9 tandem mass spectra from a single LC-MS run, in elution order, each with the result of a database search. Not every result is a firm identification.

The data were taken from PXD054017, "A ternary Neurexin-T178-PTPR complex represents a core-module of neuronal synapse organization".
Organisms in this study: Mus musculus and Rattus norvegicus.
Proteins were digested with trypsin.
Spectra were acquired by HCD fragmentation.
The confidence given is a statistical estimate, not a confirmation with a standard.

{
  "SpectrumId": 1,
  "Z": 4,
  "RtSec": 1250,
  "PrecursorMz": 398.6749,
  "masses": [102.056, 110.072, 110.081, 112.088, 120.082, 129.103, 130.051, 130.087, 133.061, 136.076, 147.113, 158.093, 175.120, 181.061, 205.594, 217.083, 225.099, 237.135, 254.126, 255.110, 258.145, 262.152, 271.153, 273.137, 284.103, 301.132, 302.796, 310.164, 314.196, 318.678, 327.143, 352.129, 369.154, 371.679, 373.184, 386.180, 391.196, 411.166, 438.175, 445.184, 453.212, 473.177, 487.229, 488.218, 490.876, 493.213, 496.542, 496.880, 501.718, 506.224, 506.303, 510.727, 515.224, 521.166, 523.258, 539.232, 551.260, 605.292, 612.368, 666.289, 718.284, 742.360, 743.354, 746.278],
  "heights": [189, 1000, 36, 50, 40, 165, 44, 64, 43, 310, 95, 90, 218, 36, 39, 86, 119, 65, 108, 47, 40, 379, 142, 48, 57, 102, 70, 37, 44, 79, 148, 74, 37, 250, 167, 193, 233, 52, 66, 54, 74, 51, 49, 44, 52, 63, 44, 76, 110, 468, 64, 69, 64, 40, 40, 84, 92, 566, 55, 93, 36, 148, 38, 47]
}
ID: NRDEGS[+27.9949]YHVDESR
ID confidence: strong, 90%
Next best: nothing close
Modified residues: formylation on S6 | Intensity explained: 70% | Order taken from the database: none
Peaks accounted for: y1 = 175.12, y2 = 262.15, y3 = 391.20, y4 = 506.22, y5 = 605.29, y6++ = 371.68, y7++ = 453.21, y8++ = 510.73, y9++ = 539.23, y12+++ = 493.21, b2 = 271.15, b3 = 386.18, b4 = 515.22, y1-NH3 = 158.09, y3-H2O = 373.18, y4-H2O = 488.22, y8-H2O++ = 501.72, b2-NH3 = 254.13, b3-NH3 = 369.15, a4 = 487.23, int. ES = 217.08, int. HV = 237.14, int. YH-CO = 273.14, int. YH = 301.13, int. GS[+27.9949]YH = 473.18, imm(E) = 102.06, imm(H) = 110.07, imm(R-NH3) = 112.09, imm(Y) = 136.08

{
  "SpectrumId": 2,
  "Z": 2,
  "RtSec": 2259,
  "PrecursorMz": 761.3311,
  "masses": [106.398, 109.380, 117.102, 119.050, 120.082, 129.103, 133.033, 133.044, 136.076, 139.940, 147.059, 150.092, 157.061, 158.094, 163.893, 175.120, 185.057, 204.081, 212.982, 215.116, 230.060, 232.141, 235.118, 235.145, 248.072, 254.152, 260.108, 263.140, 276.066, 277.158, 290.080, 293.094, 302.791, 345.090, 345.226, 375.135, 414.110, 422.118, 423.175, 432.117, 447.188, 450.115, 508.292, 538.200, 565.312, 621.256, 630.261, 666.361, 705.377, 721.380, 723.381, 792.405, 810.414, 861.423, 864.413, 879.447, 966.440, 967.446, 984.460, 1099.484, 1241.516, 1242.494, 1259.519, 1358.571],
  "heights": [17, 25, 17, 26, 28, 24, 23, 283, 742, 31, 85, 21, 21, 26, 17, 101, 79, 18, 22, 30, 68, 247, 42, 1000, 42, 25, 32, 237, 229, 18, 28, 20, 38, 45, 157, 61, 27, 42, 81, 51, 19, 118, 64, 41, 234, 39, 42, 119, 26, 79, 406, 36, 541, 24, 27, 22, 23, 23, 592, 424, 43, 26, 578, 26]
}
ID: YVC[+57.0215]DC[+71.0371]SGTGYLGR
ID confidence: strong, 90%
Next best: nothing close
Modified residues: carbamidomethylation on C3 and propionamide on C5 | Intensity explained: 86% | Order taken from the database: Y1-V2
Peaks accounted for: y1 = 175.12, y2 = 232.14, y3 = 345.23, y4 = 508.29, y5 = 565.31, y6 = 666.36, y7 = 723.38, y8 = 810.41, y9 = 984.46, y10 = 1099.48, y11 = 1259.52, y11++ = 630.26, b2 = 263.14, b3 = 423.18, b4 = 538.20, y1-NH3 = 158.09, y2-NH3 = 215.12, y7-H2O = 705.38, y8-H2O = 792.41, y11-H2O = 1241.52, y11-NH3 = 1242.49, y11-H2O++ = 621.26, a2 = 235.15, int. C[+57.0215]D-CO = 248.07, int. VC[+57.0215] = 260.11, int. C[+57.0215]D = 276.07, int. YL = 277.16, int. DC[+71.0371] = 290.08, int. VC[+57.0215]D = 375.14, int. C[+57.0215]DC[+71.0371] = 450.12, imm(C(cam)) = 133.04, imm(Y) = 136.08

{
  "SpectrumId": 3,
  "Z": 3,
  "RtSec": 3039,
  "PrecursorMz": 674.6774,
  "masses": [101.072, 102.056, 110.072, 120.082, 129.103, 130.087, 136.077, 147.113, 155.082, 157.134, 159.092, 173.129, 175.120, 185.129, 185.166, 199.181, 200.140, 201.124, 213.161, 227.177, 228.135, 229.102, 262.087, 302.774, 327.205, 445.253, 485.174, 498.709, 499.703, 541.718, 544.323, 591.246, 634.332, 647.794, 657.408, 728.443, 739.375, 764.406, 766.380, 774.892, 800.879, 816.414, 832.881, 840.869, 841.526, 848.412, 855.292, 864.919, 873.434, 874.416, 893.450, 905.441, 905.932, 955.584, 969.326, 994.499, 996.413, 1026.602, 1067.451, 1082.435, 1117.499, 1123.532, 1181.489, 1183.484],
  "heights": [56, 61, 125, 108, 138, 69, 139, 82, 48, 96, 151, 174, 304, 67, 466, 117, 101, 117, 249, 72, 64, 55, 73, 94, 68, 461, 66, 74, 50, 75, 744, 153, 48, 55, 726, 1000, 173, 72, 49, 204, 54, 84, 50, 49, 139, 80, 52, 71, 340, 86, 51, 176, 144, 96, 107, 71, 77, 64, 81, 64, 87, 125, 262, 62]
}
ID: VLNM[+15.9949]AAENDANIAIVGNVR plus a sodium ion in place of a proton (+21.982 Da), site not determined
ID confidence: strong, 90%
Next best: nothing close
Peaks accounted for: y1 = 175.12, y4 = 445.25, y5 = 544.32, y6 = 657.41, y7 = 728.44, y8 = 841.53, y9 = 955.58, y10 = 1026.60, y14++ = 739.38, y15++ = 774.89, y16++ = 848.41, y17++ = 905.44, b2 = 213.16, b3 = 327.21, b9 = 996.41, b10 = 1067.45, b11 = 1181.49, y15-NH3++ = 766.38, y16-CH4SO++ = 816.41, y17-CH4SO++ = 873.43, b11-CH4SO = 1117.50, a2 = 185.17, int. IA-CO = 157.13, int. IA = 185.13, int. LN-CO = 200.14, int. LN = 228.14, int. NM[+15.9949] = 262.09

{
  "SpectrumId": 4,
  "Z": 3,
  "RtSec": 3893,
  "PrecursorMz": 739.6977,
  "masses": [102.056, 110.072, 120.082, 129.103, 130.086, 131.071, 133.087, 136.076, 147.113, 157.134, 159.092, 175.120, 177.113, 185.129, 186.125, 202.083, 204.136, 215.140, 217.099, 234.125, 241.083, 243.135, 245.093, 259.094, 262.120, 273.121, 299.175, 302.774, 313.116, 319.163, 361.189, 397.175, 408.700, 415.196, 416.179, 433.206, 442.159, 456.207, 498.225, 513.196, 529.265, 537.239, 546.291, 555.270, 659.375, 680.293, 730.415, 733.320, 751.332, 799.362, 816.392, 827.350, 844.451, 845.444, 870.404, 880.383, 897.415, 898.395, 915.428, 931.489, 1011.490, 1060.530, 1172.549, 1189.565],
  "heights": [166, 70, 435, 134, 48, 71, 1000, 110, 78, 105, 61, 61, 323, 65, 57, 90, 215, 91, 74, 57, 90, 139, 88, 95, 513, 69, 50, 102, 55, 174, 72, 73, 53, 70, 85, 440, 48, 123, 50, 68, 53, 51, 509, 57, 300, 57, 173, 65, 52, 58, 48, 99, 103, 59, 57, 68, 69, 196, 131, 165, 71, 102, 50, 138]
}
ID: FNVGTD[-18.0106]DIAIEESNAIINDGK
ID confidence: very weak, 35%
Next best: FNVGTDD[-18.0106]IAIEESNAIINDGK (very weak, 35%); FNVGT[-18.0106]DDIAIEESNAIINDGK (very weak, 20%)
These differ only in where the modification sits.
Peaks accounted for (top candidate): y1 = 147.11, y2 = 204.14, y3 = 319.16, y4 = 433.21, y5 = 546.29, y6 = 659.38, y7 = 730.42, y8 = 844.45, y9 = 931.49, y10 = 1060.53, y11 = 1189.57, b2 = 262.12, b3 = 361.19, b9 = 915.43, y1-H2O = 129.10, y1-NH3 = 130.09, y2-H2O = 186.13, y4-H2O = 415.20, y4-NH3 = 416.18, y5-NH3 = 529.27, y11-NH3 = 1172.55, b2-NH3 = 245.09, b9-H2O = 897.42, b9-NH3 = 898.40, b10-NH3 = 1011.49, a2 = 234.13, int. IA-CO = 157.13, int. IA = 185.13, int. SN = 202.08, int. IE-CO = 215.14, int. EE-H2O = 241.08, int. IE = 243.14, int. EE = 259.09, int. SNA = 273.12, int. NAI = 299.18, int. D[-18.0106]DIA = 397.18, imm(E) = 102.06, imm(F) = 120.08

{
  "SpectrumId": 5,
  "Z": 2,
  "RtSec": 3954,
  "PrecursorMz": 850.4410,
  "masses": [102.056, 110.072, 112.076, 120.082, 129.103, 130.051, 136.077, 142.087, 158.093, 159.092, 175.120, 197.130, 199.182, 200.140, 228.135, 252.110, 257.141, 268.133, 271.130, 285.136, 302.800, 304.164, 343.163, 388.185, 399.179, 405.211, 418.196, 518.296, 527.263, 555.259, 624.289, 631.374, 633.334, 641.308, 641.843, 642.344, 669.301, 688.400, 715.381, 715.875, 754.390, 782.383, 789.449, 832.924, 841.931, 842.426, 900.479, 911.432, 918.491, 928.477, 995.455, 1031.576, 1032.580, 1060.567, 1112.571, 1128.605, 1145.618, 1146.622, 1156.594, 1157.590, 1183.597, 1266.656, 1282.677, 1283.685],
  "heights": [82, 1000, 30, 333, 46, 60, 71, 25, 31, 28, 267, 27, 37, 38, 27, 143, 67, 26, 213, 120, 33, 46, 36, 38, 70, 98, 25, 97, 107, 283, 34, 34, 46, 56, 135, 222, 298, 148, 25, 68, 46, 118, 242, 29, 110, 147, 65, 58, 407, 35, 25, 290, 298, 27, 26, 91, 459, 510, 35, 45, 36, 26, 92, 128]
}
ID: [+27.9949]-LEFHNIETGIITER
ID confidence: strong, 90%
Next best: nothing close
Modified residues: formylation on the N-terminus | Intensity explained: 88% | Order taken from the database: none
Peaks accounted for: y1 = 175.12, y2 = 304.16, y3 = 405.21, y4 = 518.30, y5 = 631.37, y6 = 688.40, y7 = 789.45, y8 = 918.49, y9 = 1031.58, y10 = 1145.62, y11 = 1282.68, y11++ = 641.84, y12++ = 715.38, b1 = 142.09, b2 = 271.13, b3 = 418.20, b4 = 555.26, b5 = 669.30, b6 = 782.38, b7 = 911.43, y1-NH3 = 158.09, y3-NH3 = 388.19, y8-H2O = 900.48, y10-NH3 = 1128.61, y11-NH3++ = 633.33, b8-NH3 = 995.46, a4 = 527.26, a5 = 641.31, a6 = 754.39, precursor-NH3++ = 841.93, int. NI-CO = 200.14, int. NI = 228.14, int. HN = 252.11, int. FH-CO = 257.14, int. FH = 285.14, int. FHN = 399.18, imm(E) = 102.06, imm(H) = 110.07, imm(F) = 120.08, precursor-NH3++ isotope = 842.43, y9 isotope = 1032.58, y10 isotope = 1146.62, y11 isotope = 1283.69

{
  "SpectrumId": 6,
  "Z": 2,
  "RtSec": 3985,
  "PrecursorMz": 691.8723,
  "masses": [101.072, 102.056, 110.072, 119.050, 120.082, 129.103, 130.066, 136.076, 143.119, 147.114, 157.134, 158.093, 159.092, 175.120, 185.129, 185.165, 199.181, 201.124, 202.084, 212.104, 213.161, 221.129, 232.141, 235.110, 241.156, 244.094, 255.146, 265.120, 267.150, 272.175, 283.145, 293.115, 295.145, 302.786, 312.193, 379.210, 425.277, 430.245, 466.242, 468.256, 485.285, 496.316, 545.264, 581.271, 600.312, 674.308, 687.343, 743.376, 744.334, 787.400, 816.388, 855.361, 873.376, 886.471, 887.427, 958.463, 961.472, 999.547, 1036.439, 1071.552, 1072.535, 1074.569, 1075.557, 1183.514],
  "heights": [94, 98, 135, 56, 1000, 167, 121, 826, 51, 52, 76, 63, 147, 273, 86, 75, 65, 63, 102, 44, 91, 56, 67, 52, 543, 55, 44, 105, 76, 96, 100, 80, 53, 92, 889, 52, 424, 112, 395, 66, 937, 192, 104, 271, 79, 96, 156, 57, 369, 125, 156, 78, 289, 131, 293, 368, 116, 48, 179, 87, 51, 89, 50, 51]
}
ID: [+27.9949]-VLALAAESDPNVR
ID confidence: strong, 90%
Next best: nothing close
Modified residues: formylation on the N-terminus | Intensity explained: 43% | Order taken from the database: V1-L2, P10-V12
Peaks accounted for: y1 = 175.12, y4 = 485.29, y5 = 600.31, y6 = 687.34, y7 = 816.39, y8 = 887.43, y9 = 958.46, y10 = 1071.55, b2 = 241.16, b3 = 312.19, b4 = 425.28, b5 = 496.32, y1-NH3 = 158.09, y4-NH3 = 468.26, a2 = 213.16, int. LA-CO = 157.13, int. LA = 185.13, int. PN = 212.10, imm(E) = 102.06

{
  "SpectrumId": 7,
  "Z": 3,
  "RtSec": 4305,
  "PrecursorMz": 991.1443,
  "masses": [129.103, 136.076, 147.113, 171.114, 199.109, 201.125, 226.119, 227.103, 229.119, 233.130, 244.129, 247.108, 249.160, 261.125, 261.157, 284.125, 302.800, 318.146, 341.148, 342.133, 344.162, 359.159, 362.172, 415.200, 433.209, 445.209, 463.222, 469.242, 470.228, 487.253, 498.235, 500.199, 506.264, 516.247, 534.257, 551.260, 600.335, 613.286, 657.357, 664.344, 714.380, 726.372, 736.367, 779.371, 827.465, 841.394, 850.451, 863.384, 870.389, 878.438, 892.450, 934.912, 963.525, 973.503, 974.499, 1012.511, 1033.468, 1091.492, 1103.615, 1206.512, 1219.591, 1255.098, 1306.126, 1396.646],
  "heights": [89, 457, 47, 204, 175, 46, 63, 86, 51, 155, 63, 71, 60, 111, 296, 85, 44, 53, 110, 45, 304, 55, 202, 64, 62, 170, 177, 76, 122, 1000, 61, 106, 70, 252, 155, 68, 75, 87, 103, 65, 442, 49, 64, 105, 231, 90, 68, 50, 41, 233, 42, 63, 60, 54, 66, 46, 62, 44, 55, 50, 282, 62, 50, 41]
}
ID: TPYTAPGESEILDLDDELYLGGLPENK, carrying a sodium ion in place of a proton (+21.982 Da) at an undetermined site
ID confidence: weak, 40%
Next best: none of these (weak, 60%)
Peaks accounted for: y1 = 147.11, y2 = 261.16, y4 = 487.25, y4++ = 244.13, y5 = 600.34, y6 = 657.36, y7 = 714.38, y8 = 827.47, y10 = 1103.62, y22++ = 1219.59, y23++ = 1255.10, b2 = 199.11, b3 = 362.17, b4 = 463.22, b5 = 534.26, y1-H2O = 129.10, y4-H2O = 469.24, y4-NH3 = 470.23, y9-NH3 = 973.50, b3-H2O = 344.16, b4-H2O = 445.21, b5-H2O = 516.25, a2 = 171.11, a5 = 506.26, int. LD-CO = 201.13, int. APG = 226.12, int. PE = 227.10, int. LD = 229.12, int. PY-CO = 233.13, int. PY = 261.13, int. PGE = 284.13, int. PEN = 341.15, int. PYTA = 433.21, int. PGESE = 500.20, int. PGESEI = 613.29, imm(Y) = 136.08, y9-NH3 isotope = 974.50

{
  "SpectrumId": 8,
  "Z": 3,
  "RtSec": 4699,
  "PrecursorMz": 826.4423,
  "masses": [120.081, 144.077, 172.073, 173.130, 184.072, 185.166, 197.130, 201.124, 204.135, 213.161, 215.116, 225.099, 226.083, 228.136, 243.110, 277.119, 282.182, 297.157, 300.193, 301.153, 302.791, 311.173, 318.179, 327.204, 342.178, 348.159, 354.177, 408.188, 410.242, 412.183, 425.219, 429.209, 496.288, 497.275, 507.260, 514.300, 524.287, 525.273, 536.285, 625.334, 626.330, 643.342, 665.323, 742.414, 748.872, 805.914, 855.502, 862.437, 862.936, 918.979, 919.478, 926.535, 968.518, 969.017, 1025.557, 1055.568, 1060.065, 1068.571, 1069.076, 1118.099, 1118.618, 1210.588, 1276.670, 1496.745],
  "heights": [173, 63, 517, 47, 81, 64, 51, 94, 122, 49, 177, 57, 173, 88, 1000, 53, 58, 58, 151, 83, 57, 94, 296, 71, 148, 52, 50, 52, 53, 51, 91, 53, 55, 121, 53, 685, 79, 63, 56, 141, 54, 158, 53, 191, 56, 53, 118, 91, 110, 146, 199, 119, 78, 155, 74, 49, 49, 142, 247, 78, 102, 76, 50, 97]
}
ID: NGAVSLVINLGSGAFEALVEPVNGK and a sodium ion in place of a proton (+21.982 Da), position not fixed by the fragments
ID confidence: strong, 90%
Next best: nothing close
Peaks accounted for: y2 = 204.14, y3 = 318.18, y5 = 514.30, y6 = 643.34, y7 = 742.41, y8 = 855.50, y9 = 926.54, y15 = 1496.75, y15++ = 748.87, y17++ = 862.44, y18++ = 918.98, y19++ = 968.52, y21++ = 1068.57, y22++ = 1118.10, b2 = 172.07, b3 = 243.11, b4 = 342.18, b5 = 429.21, y3-NH3 = 301.15, y5-NH3 = 497.28, y6-H2O = 625.33, y21-NH3++ = 1060.07, b3-H2O = 225.10, b3-NH3 = 226.08, b5-NH3 = 412.18, b6-H2O = 524.29, b6-NH3 = 525.27, a2 = 144.08, a3 = 215.12, int. SL-CO = 173.13, int. LV-CO = 185.17, int. PV = 197.13, int. SL = 201.12, int. LV = 213.16, int. IN = 228.14, int. VSL-H2O = 282.18, int. VSL = 300.19, int. PVN = 311.17, int. VIN = 327.20, imm(F) = 120.08, y17++ isotope = 862.94, y18++ isotope = 919.48, y19++ isotope = 969.02, y21++ isotope = 1069.08

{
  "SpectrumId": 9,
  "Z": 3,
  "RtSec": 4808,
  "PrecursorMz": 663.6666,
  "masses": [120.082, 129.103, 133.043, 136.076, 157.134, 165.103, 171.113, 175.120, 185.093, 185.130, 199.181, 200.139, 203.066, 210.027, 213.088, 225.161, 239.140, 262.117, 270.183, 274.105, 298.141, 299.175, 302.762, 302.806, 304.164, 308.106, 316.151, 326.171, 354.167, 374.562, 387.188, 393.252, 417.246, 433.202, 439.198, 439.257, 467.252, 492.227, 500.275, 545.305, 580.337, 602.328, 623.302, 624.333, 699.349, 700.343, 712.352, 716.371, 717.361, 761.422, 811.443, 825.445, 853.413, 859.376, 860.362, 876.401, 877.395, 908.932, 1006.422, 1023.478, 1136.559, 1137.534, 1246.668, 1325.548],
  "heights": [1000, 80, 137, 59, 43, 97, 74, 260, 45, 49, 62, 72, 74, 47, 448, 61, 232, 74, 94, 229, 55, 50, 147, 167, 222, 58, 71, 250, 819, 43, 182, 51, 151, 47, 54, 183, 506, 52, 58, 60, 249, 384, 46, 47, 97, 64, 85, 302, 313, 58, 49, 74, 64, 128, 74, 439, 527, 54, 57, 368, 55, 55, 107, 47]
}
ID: [+27.9949]-LPDLISDALFC[+57.0215]NGQIER
ID confidence: strong, 90%
Next best: nothing close
Modified residues: formylation on the N-terminus and carbamidomethylation on C11 | Intensity explained: 71% | Order taken from the database: L1-P2, S6-A8
Peaks accounted for: y1 = 175.12, y2 = 304.16, y3 = 417.25, y4 = 545.31, y5 = 602.33, y6 = 716.37, y7 = 876.40, y8 = 1023.48, y9 = 1136.56, b2 = 239.14, b3 = 354.17, b4 = 467.25, b5 = 580.34, y6-NH3 = 699.35, y7-NH3 = 859.38, a3 = 326.17, a4 = 439.26, int. AL-CO = 157.13, int. PD-CO = 185.09, int. AL = 185.13, int. SD = 203.07, int. PD = 213.09, int. SDA = 274.11, int. ISD-H2O = 298.14, int. GQI = 299.18, int. FC[+57.0215] = 308.11, int. ISD = 316.15, int. ISDA = 387.19, int. ALFC[+57.0215] = 492.23, imm(F) = 120.08, imm(C(cam)) = 133.04